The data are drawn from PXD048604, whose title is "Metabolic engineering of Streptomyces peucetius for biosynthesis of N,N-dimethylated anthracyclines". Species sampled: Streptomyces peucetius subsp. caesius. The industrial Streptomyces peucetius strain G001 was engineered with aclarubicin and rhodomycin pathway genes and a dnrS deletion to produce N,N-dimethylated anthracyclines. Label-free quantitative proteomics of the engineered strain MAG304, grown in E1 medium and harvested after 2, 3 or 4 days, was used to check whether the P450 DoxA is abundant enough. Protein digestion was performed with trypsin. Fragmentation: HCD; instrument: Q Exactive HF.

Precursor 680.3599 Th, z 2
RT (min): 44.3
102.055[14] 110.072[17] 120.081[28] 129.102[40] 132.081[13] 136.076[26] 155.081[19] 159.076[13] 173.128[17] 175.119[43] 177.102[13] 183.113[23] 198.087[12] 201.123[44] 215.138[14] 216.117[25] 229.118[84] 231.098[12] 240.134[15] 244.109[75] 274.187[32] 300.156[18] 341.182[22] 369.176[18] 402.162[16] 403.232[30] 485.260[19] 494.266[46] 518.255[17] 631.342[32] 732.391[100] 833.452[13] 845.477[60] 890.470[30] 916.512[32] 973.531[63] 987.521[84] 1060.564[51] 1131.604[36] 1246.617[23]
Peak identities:
175.119  y1 +R
274.187  y2 +V
403.232  y3 +E
518.255  y4 +D
631.342  y5 +L
732.391  y6 +T
845.477  y7 +L
916.512  y8 +A
973.531  y9 +G
1060.564  y10 +S
1131.604  y11 +A
1246.617  y12 +D
229.118  b2 +ID
300.156  b3 +A
369.176  b4-H2O
201.123  a2
159.076  AS internal
215.138  LT internal
102.055  immonium E
Rank 1: IDASGALTLDEVR
Probability: 99%
Runners-up: -
Modifications: none; Chemical formula: C57H98N16O22; Theoretical neutral mass: 1358.7042 Da; Error: +0.8 ppm; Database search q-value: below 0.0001; Observed mass: 1358.705 Da